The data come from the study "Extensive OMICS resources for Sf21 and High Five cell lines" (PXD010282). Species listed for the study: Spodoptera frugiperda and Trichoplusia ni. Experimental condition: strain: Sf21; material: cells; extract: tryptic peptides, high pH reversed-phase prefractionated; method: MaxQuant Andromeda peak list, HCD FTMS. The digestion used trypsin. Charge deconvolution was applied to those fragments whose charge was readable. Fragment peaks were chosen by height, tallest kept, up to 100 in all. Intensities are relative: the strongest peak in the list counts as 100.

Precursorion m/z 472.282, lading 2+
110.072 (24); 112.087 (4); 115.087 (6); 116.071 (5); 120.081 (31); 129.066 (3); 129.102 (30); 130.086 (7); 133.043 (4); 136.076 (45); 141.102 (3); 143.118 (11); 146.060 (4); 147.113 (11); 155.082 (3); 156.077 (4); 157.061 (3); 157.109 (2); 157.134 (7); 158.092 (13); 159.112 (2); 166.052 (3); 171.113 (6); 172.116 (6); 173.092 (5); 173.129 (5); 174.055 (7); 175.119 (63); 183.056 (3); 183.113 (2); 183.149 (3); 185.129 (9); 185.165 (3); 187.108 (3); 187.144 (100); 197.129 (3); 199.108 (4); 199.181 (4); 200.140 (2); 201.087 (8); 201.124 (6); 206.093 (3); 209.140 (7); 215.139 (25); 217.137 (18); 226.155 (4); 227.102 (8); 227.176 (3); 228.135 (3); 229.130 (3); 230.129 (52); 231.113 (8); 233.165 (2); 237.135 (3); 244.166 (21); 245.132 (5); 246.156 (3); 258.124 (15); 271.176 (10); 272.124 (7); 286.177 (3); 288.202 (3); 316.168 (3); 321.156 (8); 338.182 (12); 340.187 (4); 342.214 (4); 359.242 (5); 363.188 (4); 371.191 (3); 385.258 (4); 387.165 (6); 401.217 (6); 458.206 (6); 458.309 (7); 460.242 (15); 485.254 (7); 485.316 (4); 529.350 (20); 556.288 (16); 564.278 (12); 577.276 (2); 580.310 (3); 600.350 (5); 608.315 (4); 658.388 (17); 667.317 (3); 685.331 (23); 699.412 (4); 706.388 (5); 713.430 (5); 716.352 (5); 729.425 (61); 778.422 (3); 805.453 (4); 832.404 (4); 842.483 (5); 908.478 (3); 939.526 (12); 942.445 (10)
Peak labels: Imm-R-17 at 112.087; y1-18 at 157.109; y1-17 at 158.092; y1 at 175.119; a2 at 187.144; b2-18 at 197.129; b2 at 215.139; y2-17 at 229.130; y2 at 246.156; int. AEA at 272.124; b3 at 286.177; y3-17 at 342.214; y3 at 359.242; int. AEAV at 371.191; y4 at 458.309; y5 at 529.350; y6 at 658.388; y7 at 729.425
Best candidate: TLAEAVLAR
Estimated confidence: very strong, 99%
Mods: none | Chemical formula: C41H74N12O13 | Calculated mass: 942.5498 Da | Share of listed intensity explained: 34% | Backbone bonds with an ion: 7 of 8 | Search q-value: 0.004 | Measured neutral mass: 942.549 Da